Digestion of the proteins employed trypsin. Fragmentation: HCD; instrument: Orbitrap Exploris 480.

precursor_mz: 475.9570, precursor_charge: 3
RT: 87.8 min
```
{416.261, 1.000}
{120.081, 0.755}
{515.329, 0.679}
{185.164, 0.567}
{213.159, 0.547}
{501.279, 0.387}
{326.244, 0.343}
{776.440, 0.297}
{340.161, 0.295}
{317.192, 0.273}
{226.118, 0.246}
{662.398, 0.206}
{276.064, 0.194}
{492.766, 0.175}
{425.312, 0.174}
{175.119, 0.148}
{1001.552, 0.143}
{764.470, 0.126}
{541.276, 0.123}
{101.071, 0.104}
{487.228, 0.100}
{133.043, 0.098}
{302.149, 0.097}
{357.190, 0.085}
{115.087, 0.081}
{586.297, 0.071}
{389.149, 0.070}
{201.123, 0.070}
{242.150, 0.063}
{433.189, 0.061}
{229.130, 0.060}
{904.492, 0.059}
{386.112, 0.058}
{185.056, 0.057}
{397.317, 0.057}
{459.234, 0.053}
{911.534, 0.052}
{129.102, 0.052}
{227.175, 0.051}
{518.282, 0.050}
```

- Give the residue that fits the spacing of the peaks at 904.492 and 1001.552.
  For a gap of 97.060, the match is proline (P), with residue mass 97.053.

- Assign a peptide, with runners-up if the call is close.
  1. VLIVPQNFVVAAR (99%)

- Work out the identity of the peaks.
  101.071: immonium Q
120.081: immonium F
175.119: y1+
185.164: a2+
213.159: b2+
226.118: PQ internal
227.175: LI internal
229.130: y2-NH3+
242.150: VAA internal
317.192: y3+
326.244: b3+
340.161: PQN internal
397.317: a4+
416.261: y4+
425.312: b4+
487.228: PQNF internal
492.766: y9-NH3++
501.279: y9++
515.329: y5+
586.297: PQNFV internal
662.398: y6+
764.470: b7+
776.440: y7+
904.492: y8+
911.534: b8+
1001.552: y9+

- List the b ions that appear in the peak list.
  b2, b3, b4, b7 and b8.

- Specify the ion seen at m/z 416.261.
  The signal at m/z 416.261 is annotated y4+: the last 4 residues (VAAR), charge 1+.

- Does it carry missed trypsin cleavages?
  Missed sites: 0.